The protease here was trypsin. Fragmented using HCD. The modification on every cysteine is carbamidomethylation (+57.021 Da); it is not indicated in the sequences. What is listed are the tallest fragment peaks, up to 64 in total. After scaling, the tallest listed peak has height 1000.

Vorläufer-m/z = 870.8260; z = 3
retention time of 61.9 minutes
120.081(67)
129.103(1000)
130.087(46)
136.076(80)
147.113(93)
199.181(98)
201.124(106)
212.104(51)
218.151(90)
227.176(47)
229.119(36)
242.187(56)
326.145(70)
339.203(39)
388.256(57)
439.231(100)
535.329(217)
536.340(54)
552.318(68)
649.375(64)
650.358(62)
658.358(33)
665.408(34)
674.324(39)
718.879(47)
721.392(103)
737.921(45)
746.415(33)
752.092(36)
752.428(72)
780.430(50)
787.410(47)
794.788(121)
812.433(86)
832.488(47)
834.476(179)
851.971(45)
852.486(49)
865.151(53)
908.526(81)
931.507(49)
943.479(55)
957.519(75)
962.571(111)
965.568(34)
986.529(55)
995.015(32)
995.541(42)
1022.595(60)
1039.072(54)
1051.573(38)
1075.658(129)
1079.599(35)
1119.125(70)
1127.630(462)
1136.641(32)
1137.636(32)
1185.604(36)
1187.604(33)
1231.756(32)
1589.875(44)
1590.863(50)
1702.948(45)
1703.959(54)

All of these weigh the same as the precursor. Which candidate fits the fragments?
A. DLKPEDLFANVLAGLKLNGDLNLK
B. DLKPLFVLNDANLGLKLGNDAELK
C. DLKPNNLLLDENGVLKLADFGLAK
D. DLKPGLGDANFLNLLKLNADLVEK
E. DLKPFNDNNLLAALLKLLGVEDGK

C

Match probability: 99%
Peak identities:
m/z 147.113: y(1)
m/z 218.151: y(2)
m/z 388.256: y(4)
m/z 535.329: y(5)
m/z 650.358: y(6)
m/z 721.392: y(7)
m/z 834.476: y(8)
m/z 962.571: y(9)
m/z 1075.658: y(10)
m/z 1231.756: y(12)
m/z 737.921: y(14)(2+)
m/z 1589.875: y(15)
m/z 1702.948: y(16)
m/z 851.971: y(16)(2+)
m/z 1127.630: y(21)(2+)
m/z 752.092: y(21)(3+)
m/z 794.788: y(22)(3+)
m/z 832.488: y(23)(3+)
m/z 229.119: b(2)
m/z 908.526: b(8)
m/z 1136.641: b(10)
m/z 718.879: b(13)(2+)
m/z 129.103: y(1)-18
m/z 130.087: y(1)-17
m/z 1119.125: y(21)-17(2+)
m/z 339.203: b(3)-18
m/z 201.124: a(2)
m/z 865.151: precursor-17(3+)
m/z 199.181: int(LL-28)
m/z 212.104: int(PN)
m/z 227.176: int(LL)
m/z 242.187: int(LK)
m/z 439.231: int(PNNL)
m/z 552.318: int(PNNLL)
m/z 120.081: immonium F
m/z 752.428: y(21)(3+) isotope
m/z 1137.636: b(10) isotope
m/z 1703.959: y(16) isotope